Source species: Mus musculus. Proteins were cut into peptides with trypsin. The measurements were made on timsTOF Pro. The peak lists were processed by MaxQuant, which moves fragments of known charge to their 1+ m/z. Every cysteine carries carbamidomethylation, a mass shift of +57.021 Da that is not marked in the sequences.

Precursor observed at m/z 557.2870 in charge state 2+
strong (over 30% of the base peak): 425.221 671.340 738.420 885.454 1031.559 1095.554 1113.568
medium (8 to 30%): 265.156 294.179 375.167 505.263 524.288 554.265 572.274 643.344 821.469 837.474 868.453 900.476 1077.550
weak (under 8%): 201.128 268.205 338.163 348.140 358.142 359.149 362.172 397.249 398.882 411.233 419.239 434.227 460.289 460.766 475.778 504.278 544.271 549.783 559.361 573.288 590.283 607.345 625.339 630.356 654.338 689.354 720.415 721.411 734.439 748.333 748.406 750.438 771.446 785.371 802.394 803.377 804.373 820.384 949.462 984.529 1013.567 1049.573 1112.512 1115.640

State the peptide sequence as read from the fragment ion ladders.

The neutral mass calculated from the precursor m/z 557.2870 and charge 2+ is 1112.559 Da.

y ions in order from the C-terminus, measured from water plus a proton (19.018):
y2 294.179: +275.161 = a gap that fits F + K (order open)
y3 425.221: +131.042 = M
y4 524.288: +99.067 = V
y 738.420: +214.132 = a gap that fits L/I + T (order open)
y 885.454: +147.034 = M(+15.99)
y 984.529: +99.075 = V
From: last y ion; to: whole peptide (MH+); difference: 129.04 = E

The b ions, taken from the N-terminus, build up from a proton (1.007):
b 590.283: +589.276 = a stretch of undetermined residues
b 689.354: +99.071 = V
b 820.384: +131.030 = M
End of the b ladder to MH+ - H2O: 275.17 = a gap that fits F + K (order open)

Putting the steps together: EVM[Oxidation]<214.132>VM<275.161>. This is not a full sequence.

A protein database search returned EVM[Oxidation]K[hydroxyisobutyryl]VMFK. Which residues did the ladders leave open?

K[hydroxyisobutyryl] accounts for the 214.132 gap (calc. 214.132).
FK accounts for the 275.161 gap (calc. 275.163).
Its calculated mass is 1112.561 Da, and the precursor gives 1112.559.

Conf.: very likely
Fragment ions: y2+ = 294.179 | b3-H2O+ = 358.142 | internal-M[Oxidation]K[hydroxyisobutyryl] = 362.172 | y3+ = 425.221 | y4+ = 524.288 | b4-H2O+ = 572.274 | b4+ = 590.283 | b5-H2O+ = 671.340 | b5+ = 689.354 | y5+ = 738.420 | b6+ = 820.384 | y6+ = 885.454 | b7-H2O+ = 949.462 | y7+ = 984.529 | precursor+ = 1113.568